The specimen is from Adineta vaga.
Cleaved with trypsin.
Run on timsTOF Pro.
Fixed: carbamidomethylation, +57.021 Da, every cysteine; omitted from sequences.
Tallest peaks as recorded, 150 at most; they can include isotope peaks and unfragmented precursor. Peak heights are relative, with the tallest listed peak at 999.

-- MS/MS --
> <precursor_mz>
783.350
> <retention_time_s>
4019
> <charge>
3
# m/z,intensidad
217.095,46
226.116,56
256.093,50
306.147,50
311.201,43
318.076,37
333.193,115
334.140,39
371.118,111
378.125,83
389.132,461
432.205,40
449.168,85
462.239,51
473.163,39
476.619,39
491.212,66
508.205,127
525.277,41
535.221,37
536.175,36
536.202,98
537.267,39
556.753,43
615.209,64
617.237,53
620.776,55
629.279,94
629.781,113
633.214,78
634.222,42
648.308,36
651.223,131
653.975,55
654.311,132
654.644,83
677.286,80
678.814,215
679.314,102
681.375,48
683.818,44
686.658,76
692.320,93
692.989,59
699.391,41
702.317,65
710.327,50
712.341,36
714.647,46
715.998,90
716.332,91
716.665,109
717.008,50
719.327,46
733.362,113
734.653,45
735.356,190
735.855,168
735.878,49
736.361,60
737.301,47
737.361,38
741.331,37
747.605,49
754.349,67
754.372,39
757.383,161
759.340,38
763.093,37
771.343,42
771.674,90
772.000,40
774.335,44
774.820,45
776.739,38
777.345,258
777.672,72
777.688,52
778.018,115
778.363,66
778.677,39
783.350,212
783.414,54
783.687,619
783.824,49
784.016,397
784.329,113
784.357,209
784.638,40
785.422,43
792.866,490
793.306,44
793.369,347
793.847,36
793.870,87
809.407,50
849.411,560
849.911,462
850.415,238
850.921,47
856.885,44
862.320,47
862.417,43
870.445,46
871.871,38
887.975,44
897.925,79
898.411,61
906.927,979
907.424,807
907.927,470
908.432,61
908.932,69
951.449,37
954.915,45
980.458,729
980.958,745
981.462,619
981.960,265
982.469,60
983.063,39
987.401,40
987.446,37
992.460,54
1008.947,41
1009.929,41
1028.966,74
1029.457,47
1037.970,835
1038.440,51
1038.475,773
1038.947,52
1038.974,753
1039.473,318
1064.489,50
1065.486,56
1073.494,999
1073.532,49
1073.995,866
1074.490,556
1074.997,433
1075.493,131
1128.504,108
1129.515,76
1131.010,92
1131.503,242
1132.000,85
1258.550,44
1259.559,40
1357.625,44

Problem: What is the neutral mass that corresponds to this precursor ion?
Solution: 2347.028 Da [(m/z − 1.00728) × 3].

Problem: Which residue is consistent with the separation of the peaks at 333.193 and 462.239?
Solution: The step is 129.046; glutamate (E) has residue mass 129.043 and matches it.

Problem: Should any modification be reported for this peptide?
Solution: Nope.

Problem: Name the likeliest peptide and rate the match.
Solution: SDADFDLDLVEHEERDEWK
Reliability: almost certain, 99%

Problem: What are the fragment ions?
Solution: 256.09 [b3-H2O], 333.19 [y2], 334.14 [internal ADF], 371.12 [b4-H2O], 389.13 [b4], 449.17 [internal DADF], 462.24 [y3], 491.21 [internal DFDL], 508.21 [a5], 536.20 [b5], 620.78 [y9-NH3^2+], 629.28 [y9^2+], 629.78 [y9^2+ 13C], 633.21 [b6-H2O], 634.22 [b6-H2O 13C], 651.22 [b6], 678.81 [y10^2+], 679.31 [y10^2+ 13C], 692.32 [y16^3+], 716.00 [y17^3+], 716.33 [y17^3+ 13C], 716.67 [y17^3+ 13C2], 733.36 [y5], 735.36 [y11^2+], 735.86 [y11^2+ 13C], 736.36 [y11^2+ 13C2], 777.35 [p-H2O^3+], 783.35 [p^3+], 792.87 [y12^2+], 793.37 [y12^2+ 13C], 793.87 [y12^2+ 13C2], 849.41 [y13^2+], 849.91 [y13^2+ 13C], 850.42 [y13^2+ 13C2], 850.92 [y13^2+ 13C3], 862.42 [y6], 897.93 [y14-H2O^2+], 898.41 [y14-NH3^2+], 906.93 [y14^2+], 907.42 [y14^2+ 13C], 907.93 [y14^2+ 13C2], 908.43 [y14^2+ 13C3], 980.46 [y15^2+], 980.96 [y15^2+ 13C], 981.46 [y15^2+ 13C2], 981.96 [y15^2+ 13C3], 1028.97 [y16-H2O^2+], 1037.97 [y16^2+], 1038.48 [y16^2+ 13C], 1038.97 [y16^2+ 13C2], 1039.47 [y16^2+ 13C3], 1064.49 [y17-H2O^2+], 1073.49 [y17^2+], 1074.00 [y17^2+ 13C], 1074.49 [y17^2+ 13C2], 1075.00 [y17^2+ 13C3], 1128.50 [y8], 1129.52 [y8 13C], 1131.01 [y18^2+], 1131.50 [y18^2+ 13C], 1132.00 [y18^2+ 13C2]